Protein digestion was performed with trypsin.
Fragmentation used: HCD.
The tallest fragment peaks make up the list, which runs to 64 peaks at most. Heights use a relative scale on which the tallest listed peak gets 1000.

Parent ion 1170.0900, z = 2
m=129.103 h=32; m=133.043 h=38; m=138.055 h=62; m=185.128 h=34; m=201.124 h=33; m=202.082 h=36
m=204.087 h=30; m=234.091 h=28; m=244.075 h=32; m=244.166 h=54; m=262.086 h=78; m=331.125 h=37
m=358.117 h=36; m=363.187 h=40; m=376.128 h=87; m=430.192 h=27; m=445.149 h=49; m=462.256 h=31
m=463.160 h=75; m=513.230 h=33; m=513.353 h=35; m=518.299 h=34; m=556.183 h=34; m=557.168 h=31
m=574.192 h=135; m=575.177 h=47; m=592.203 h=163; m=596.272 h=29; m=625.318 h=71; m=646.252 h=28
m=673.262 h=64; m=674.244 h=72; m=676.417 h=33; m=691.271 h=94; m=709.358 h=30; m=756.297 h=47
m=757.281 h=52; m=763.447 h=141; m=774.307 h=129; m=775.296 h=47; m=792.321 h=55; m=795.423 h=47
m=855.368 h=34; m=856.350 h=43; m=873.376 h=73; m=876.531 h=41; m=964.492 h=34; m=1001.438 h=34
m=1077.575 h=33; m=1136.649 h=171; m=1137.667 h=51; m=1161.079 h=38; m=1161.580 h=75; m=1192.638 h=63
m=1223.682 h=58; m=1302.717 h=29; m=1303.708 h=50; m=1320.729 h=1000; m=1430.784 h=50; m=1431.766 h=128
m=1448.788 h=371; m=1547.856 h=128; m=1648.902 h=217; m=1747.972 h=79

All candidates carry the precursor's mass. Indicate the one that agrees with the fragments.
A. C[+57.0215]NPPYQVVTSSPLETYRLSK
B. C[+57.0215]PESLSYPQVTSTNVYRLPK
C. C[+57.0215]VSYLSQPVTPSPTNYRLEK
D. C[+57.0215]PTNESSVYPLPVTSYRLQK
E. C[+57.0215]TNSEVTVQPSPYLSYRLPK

Answer: E
How many b and y ions does each candidate match? 0 for A, 3 for B, 0 for C, 0 for D and 18 for E.

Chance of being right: 0.99
Peaks accounted for:
244.166 → y2 +PK
513.353 → y4 +RL
676.417 → y5 +Y
763.447 → y6 +S
876.531 → y7 +L
1136.649 → y9 +PY
1223.682 → y10 +S
1320.729 → y11 +P
1448.788 → y12 +Q
1547.856 → y13 +V
1648.902 → y14 +T
1747.972 → y15 +V
262.086 → b2 +C[+57.0215]T
376.128 → b3 +N
463.160 → b4 +S
592.203 → b5 +E
691.271 → b6 +V
792.321 → b7 +T
129.103 → y1-18
1302.717 → y11-18
1303.708 → y11-17
1430.784 → y12-18
1431.766 → y12-17
244.075 → b2-18
358.117 → b3-18
445.149 → b4-18
574.192 → b5-18
575.177 → b5-17
673.262 → b6-18
674.244 → b6-17
774.307 → b7-18
775.296 → b7-17
873.376 → b8-18
1001.438 → b9-18
133.043 → a1
234.091 → a2
1161.079 → prec-18^2
1161.580 → prec-17^2
201.124 → VT internal
202.082 → NS internal
331.125 → NSE internal
430.192 → NSEV internal